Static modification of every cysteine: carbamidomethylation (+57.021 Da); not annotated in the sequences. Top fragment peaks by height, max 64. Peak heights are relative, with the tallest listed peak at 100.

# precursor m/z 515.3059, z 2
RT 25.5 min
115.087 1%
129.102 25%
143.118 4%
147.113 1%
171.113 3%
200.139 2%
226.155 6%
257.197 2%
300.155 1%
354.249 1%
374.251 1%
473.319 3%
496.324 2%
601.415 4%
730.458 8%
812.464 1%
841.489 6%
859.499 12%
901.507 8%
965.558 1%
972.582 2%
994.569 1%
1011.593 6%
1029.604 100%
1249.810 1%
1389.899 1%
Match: GLEEKVRAK
Probability correct: 0.99
Molecular formula: C44H80N14O14 | Calculated mass: 1028.5978 Da | Bonds covered: 8 of 8 | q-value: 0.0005 | Protein match: Nuclear autoantigenic sperm protein (NASP, P49321) | Residues: 409-417 | Organism: Homo sapiens
Fragment ions:
p 1029.60
y1-H2O 129.10
y7 859.50
y6 730.46
y7-H2O 841.49
a2 143.12
y5 601.42
y4 473.32
b2 171.11
y2-H2O 200.14
y8 972.58
y3 374.25
b3 300.16
b7 812.46
y1 147.11

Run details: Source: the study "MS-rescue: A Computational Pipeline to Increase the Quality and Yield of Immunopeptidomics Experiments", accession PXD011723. Derived from Homo sapiens. Immunopeptidomics of the Jurkat T-cell leukemia line, in which HLA class I peptides were isolated after cell lysis with different detergents at concentrations above or below their critical micelle concentration. The data serve to test a computational pipeline that refines peptide-spectrum assignment using the HLA allele binding specificities of the cell line. Conditions of this sample: strain: Jurkat; material: cells; health: T-cell acute lymphoblastic leukemia; treatment: lysis with Triton X-100; dose: 0.113% (w/v); detergent concentration: high relative to critical micelle concentration; extract: HLA class I immunoprecipitation (W6/32); fraction: pooled odd fractions. A protease was not used on the sample before the peptides were measured. The peptides were measured on Orbitrap Fusion Lumos.